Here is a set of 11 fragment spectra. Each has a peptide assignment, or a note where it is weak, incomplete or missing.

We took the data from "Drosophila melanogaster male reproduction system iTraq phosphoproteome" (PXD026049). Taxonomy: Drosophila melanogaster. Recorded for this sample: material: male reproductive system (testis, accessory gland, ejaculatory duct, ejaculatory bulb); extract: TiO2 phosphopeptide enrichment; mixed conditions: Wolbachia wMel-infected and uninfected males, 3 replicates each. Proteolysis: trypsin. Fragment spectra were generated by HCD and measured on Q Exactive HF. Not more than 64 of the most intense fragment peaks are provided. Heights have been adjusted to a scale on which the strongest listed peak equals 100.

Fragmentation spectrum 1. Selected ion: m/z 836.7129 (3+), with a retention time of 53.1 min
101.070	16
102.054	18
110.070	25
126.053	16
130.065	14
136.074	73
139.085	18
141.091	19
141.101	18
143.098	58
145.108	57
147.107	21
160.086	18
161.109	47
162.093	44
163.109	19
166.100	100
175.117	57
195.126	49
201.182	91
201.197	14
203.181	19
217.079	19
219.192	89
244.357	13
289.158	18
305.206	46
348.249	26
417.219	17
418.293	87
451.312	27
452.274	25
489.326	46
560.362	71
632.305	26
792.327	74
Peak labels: y1 at 175.117, y2 at 289.158, y3 at 417.219, y5 at 632.305, y6 at 792.327, b1 at 418.293, b2 at 489.326, b3 at 560.362, Q immonium at 101.070, E immonium at 102.054, intact tag at 305.206
What it could be:
1. (itraq8)-LAALS(ph)ETDSESDIC(cam)SQQNR (confidence 60%)
2. (itraq8)-LAALSET(ph)DSESDIC(cam)SQQNR (confidence 10%)
3. (itraq8)-LAALSETDSES(ph)DIC(cam)SQQNR (confidence 5%)
4. (itraq8)-LAALSETDS(ph)ESDIC(cam)SQQNR (confidence 5%)
The site of the modification is ambiguous.
Measured neutral mass: 2507.117 Da

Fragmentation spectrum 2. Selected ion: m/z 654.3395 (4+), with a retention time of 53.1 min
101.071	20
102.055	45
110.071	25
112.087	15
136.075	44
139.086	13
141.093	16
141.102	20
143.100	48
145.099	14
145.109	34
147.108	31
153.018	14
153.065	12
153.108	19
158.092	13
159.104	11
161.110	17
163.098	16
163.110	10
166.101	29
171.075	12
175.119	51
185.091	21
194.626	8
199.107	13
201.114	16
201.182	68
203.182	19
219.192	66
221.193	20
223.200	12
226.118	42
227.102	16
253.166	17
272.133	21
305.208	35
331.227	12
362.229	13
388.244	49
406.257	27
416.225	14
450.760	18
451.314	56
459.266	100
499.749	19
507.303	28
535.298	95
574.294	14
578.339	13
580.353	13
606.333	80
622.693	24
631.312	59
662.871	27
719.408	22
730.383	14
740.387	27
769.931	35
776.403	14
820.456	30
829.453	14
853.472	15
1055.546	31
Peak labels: y1 at 175.119, y4 at 459.266, y5 at 574.294, y6 at 631.312, y7 at 730.383, y8 at 829.453, y10 at 1055.546, y12 2+ at 662.871, y13 2+ at 719.408, y14 2+ at 769.931, y15 2+ at 820.456, b1 at 406.257, b2 at 535.298, b3 at 606.333, y1-NH3 at 158.092, y2-NH3 at 272.133, b5-H3PO4 at 776.403, a2 at 507.303, a3 at 578.339, E immonium at 102.055, R-NH3 immonium at 112.087
What it could be:
1. (itraq8)-TEAT(ph)STTTLLRPEVVGDAVNR (confidence 45%)
2. (itraq8)-TEATS(ph)TTTLLRPEVVGDAVNR (confidence 45%)
3. (itraq8)-TEATST(ph)TTLLRPEVVGDAVNR (confidence 5%)
The site of the modification is ambiguous.
Measured neutral mass: 2613.329 Da

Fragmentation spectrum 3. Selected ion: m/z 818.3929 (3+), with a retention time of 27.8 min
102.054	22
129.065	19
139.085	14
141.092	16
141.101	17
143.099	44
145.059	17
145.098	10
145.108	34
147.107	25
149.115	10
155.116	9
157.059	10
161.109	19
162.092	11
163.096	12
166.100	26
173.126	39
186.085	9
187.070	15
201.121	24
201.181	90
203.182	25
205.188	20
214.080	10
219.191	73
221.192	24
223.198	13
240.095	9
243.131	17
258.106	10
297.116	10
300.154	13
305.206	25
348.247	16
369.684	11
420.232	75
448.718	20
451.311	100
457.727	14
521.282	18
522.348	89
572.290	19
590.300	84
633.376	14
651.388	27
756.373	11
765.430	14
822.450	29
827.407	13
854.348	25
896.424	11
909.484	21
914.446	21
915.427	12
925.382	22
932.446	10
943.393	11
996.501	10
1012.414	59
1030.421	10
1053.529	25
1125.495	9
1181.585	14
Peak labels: y1 at 451.311, y2 at 522.348, y3 at 651.388, y4 at 765.430, y5 at 822.450, y6 at 909.484, y7 at 996.501, y8 at 1053.529, y10 at 1181.585, b1 at 420.232, b2 at 521.282, b6 at 943.393, b7 at 1030.421, y3-H2O at 633.376, b3-H3PO4 at 590.300, b5-H2O at 854.348, b6-H2O at 925.382, b7-H3PO4 at 932.446, b7-H2O at 1012.414, b8-H2O at 1125.495, int GA at 129.065, int GS at 145.059, int SI-CO at 173.126, int GAG at 186.085, int EG at 187.070, int SI at 201.121, int EGA-H2O at 240.095, int IE at 243.131, int EGA at 258.106, E immonium at 102.054, intact tag at 305.206
What it could be:
1. (itraq8)-DTS(ph)PSASIEGAGSSGNEAK(itraq8) (confidence 98%)
Mass error: -0.5 ppm | Cleavages seen: 13 of 18 | Organism: Drosophila melanogaster | Measured neutral mass: 2452.157 Da

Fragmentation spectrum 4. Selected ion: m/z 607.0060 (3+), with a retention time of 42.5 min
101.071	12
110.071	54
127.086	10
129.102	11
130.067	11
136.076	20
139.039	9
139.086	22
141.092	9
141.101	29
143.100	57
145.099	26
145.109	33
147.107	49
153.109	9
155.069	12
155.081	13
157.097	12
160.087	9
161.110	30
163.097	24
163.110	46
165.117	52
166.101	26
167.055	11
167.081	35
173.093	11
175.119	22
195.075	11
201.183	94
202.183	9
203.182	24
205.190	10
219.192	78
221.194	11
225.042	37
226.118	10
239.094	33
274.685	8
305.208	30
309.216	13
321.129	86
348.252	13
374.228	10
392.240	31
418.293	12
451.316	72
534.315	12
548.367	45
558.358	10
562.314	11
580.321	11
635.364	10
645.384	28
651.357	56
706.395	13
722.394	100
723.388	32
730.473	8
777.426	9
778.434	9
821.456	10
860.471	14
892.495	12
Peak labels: y1 at 451.316, y2 at 548.367, y2 2+ at 274.685, b1 at 392.240, b3 at 534.315, b4 at 635.364, b5 at 706.395, b6 at 777.426, y4-H3PO4 at 730.473, b7-H2O at 860.471, intact tag at 305.208
What it could be:
1. (itraq8)-SAATAATILS(ph)PK(itraq8) (confidence 65%)
2. (itraq8)-SAATAAT(ph)ILSPK(itraq8) (confidence 25%)
The site of the modification is ambiguous.
Measured neutral mass: 1817.996 Da

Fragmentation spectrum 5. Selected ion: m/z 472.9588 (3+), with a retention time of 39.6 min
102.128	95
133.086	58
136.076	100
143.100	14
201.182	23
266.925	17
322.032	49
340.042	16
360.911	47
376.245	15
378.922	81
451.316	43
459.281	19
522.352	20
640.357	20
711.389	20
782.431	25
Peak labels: y1 at 451.316, y2 at 522.352, b1 at 376.245, b3 at 640.357, b4 at 711.389, b5 at 782.431, b2-H2O at 459.281, Y immonium at 136.076
What it could be:
1. (itraq8)-ATYAAIAK(itraq8) (confidence 99%)
Mass error: -3.7 ppm | Cleavages seen: 6 of 7 | Organism: Drosophila melanogaster | Measured neutral mass: 1415.855 Da

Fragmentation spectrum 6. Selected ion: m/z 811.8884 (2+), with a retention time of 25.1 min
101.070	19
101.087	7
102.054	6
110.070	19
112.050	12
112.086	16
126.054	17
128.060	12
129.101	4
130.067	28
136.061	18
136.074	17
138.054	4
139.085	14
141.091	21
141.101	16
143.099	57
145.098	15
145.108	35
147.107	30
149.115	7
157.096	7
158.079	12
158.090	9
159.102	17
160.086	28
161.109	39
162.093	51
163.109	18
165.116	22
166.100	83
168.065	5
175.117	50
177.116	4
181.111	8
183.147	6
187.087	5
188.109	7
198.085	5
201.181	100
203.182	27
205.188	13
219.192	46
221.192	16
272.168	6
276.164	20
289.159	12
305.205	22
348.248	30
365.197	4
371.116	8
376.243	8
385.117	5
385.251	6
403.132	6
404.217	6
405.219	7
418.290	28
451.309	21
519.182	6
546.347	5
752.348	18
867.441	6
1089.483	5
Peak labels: y1 at 175.117, y2 at 276.164, y6 at 752.348, b1 at 418.290, b2 at 546.347, y1-NH3 at 158.090, Q immonium at 101.070, E immonium at 102.054, R-NH3 immonium at 112.086, Y immonium at 136.074
What it could be:
1. (itraq8)-IQASS(ph)PSYETR (confidence 65%)
2. (itraq8)-IQAS(ph)SPSYETR (confidence 25%)
The site of the modification is ambiguous.
Measured neutral mass: 1621.762 Da

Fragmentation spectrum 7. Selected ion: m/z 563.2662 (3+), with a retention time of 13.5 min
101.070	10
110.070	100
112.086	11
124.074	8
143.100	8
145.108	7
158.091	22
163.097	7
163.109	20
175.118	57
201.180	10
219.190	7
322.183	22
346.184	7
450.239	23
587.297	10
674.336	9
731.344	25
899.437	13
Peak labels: y1 at 175.118, y2 at 322.183, y3 at 450.239, y4 at 587.297, y5 at 674.336, y6 at 731.344, b3 2+ at 346.184, y1-NH3 at 158.091, y8-H3PO4 at 899.437, Q immonium at 101.070, H immonium at 110.070, R-NH3 immonium at 112.086
What it could be:
1. (itraq8)-RDDS(ph)VGSHQFR (confidence 80%)
2. (itraq8)-RDDSVGS(ph)HQFR (confidence 20%)
The site of the modification is ambiguous.
Organism: Drosophila melanogaster | Measured neutral mass: 1686.777 Da

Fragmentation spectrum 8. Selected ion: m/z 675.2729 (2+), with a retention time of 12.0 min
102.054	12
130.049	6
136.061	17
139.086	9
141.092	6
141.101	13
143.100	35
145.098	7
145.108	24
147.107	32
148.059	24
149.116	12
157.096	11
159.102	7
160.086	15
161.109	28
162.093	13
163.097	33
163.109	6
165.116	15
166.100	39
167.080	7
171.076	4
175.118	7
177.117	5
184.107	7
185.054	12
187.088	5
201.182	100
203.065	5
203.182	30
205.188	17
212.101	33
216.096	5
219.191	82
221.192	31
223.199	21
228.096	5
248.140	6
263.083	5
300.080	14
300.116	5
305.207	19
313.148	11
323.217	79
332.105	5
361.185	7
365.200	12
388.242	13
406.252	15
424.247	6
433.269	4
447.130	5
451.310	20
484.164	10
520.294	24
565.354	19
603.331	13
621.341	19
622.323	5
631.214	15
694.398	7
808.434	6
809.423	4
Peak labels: y1 at 148.059, y2 at 263.083, b2 at 520.294, b3 at 621.341, y1-H2O at 130.049, y3-H3PO4 at 332.105, y4-H3PO4 at 447.130, y6-H3PO4 at 631.214, b3-H2O at 603.331, E immonium at 102.054
What it could be:
1. (itraq8)-TNTPSDS(ph)DE (confidence 45%)
2. (itraq8)-TNTPS(ph)DSDE (confidence 30%)
3. (itraq8)-TNT(ph)PSDSDE (confidence 10%)
The site of the modification is ambiguous.
Organism: Drosophila melanogaster | Measured neutral mass: 1348.531 Da

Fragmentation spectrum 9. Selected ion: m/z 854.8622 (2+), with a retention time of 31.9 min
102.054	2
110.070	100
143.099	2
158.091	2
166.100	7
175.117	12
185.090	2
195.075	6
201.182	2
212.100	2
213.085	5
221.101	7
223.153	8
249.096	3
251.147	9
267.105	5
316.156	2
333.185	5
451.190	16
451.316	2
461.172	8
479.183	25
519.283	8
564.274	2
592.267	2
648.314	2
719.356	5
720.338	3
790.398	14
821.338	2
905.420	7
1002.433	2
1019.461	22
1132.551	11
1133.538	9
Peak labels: y1 at 175.117, y3 at 333.185, y5 at 519.283, y6 at 648.314, y7 at 719.356, y8 at 790.398, y9 at 905.420, y10 at 1019.461, y11 at 1132.551, y1-NH3 at 158.091, y3-NH3 at 316.156, y10-NH3 at 1002.433, b2-H3PO4 at 213.085, b4-H3PO4 at 479.183, b5-H3PO4 at 592.267, b7-H3PO4 at 821.338, int HL-CO at 223.153, int EH-H2O at 249.096, int HL at 251.147, int EH at 267.105, E immonium at 102.054, H immonium at 110.070
What it could be:
1. (ac)-S(ph)TEHLNDAAESVSAR (confidence 55%)
2. (ac)-ST(ph)EHLNDAAESVSAR (confidence 40%)
The site of the modification is ambiguous.
Measured neutral mass: 1707.710 Da

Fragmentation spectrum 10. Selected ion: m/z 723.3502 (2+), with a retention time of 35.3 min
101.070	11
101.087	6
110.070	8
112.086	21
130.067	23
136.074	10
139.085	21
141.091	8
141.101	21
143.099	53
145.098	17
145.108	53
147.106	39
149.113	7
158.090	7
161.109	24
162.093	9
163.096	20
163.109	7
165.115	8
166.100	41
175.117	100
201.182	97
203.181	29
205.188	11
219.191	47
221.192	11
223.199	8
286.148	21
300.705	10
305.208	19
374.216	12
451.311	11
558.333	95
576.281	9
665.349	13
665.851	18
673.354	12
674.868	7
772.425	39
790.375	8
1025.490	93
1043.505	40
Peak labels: y1 at 175.117, y3 at 374.216, y5 at 558.333, y6 at 673.354, y7 at 772.425, y1-NH3 at 158.090, y2-NH3 at 286.148, b3-H3PO4 at 576.281, b5-H3PO4 at 790.375, Q immonium at 101.070, R-NH3 immonium at 112.086, intact tag at 305.208
What it could be:
1. (itraq8)-S(ph)SDVDALAQR (confidence 65%)
2. (itraq8)-SS(ph)DVDALAQR (confidence 35%)
The site of the modification is ambiguous.
Organism: Drosophila melanogaster | Measured neutral mass: 1444.686 Da

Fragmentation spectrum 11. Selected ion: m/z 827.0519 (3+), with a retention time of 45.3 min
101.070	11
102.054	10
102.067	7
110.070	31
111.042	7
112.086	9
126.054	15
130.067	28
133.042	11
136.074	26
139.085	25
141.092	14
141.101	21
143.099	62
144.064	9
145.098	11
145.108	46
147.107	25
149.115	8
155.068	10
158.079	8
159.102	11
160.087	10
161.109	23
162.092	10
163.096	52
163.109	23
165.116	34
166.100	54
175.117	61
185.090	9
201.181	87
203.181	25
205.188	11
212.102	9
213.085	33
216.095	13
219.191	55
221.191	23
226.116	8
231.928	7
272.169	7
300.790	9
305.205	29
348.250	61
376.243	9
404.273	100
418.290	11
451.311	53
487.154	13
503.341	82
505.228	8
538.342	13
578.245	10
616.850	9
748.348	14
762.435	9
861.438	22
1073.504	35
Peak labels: y1 at 175.117, y5 at 578.245, y7 at 748.348, y8 at 861.438, y10 at 1073.504, b1 at 404.273, b2 at 503.341, int PC(cam)GGD at 487.154, Q immonium at 101.070, E immonium at 102.054, R-NH3 immonium at 112.086, C(cam) immonium at 133.042
What it could be:
1. (itraq8)-VVPC(cam)GGDC(cam)QEPDLGLSNSDR (confidence 90%)
Mass error: -3.4 ppm | Cleavages seen: 7 of 19 | Measured neutral mass: 2478.134 Da